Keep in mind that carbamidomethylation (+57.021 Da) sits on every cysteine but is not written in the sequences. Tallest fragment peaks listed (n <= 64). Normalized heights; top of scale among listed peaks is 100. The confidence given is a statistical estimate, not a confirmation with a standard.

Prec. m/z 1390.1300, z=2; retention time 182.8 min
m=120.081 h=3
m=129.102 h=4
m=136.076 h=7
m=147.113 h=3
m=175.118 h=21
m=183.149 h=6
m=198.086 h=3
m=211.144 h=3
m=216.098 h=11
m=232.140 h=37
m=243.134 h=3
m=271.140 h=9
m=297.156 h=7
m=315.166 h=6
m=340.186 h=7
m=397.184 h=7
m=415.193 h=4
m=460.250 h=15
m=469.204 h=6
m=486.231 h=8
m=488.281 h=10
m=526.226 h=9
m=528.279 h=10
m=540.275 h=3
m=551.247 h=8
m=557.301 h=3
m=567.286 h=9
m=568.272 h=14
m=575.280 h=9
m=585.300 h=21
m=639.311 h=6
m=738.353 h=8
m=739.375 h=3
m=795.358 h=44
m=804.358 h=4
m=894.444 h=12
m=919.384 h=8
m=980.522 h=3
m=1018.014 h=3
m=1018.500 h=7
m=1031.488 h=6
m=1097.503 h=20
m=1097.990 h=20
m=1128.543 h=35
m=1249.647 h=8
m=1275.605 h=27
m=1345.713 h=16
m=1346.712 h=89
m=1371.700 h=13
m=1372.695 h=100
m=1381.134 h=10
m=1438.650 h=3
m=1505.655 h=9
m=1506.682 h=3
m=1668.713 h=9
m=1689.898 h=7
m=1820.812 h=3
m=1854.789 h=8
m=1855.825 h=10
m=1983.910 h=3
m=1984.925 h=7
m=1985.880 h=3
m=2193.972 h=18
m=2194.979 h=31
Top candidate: NTVGNVPLEWYDDFPHVGYDLDGR at M+1 [high, 90%]
Formula: C126H176N32O40; From protein: Ribosome biogenesis protein BOP1 (BOP1, Q14137); Location: 134-157; Observed mass: 2778.245 Da (M+1 peak); Stretches of unproven order: N1-T2, G4-N5, P7-E9, L21-D22
Fragment assignments: 795.358 y7; 232.140 y2; 1128.543 y10; 2194.979 y18 iso1; 1275.605 y11; 175.118 y1; 585.300 b6; 1097.503 y18 2+; 2193.972 y18; 460.250 y4; 568.272 b6-NH3; 894.444 y8; 216.098 b2; 1381.134 precursor-NH3 2+; 575.280 y5; 1668.713 y14; 567.286 b6-H2O; 1505.655 y13; 271.140 int. VGN; 1854.789 y15; 738.353 y6; 486.231 b5; 919.384 y15-NH3 2+; 1984.925 b17 iso1; 297.156 b3-H2O; 136.076 Imm-Y; 340.186 int. PLE; 469.204 b5-NH3; 315.166 b3; 183.149 int. PL-CO; 1031.488 y9; 804.358 int. PLEWYD; 120.081 Imm-F; 557.301 a6; 198.086 b2-H2O; 1983.910 b17; 211.144 int. PL; 243.134 int. LE

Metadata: The sample was taken from Homo sapiens. Conditions of this sample: run type: fraction series; strain: HEK293; material: cells; dose: 250 µg peptide; fraction: 02. The protease here was trypsin. Spectra were acquired by HCD fragmentation.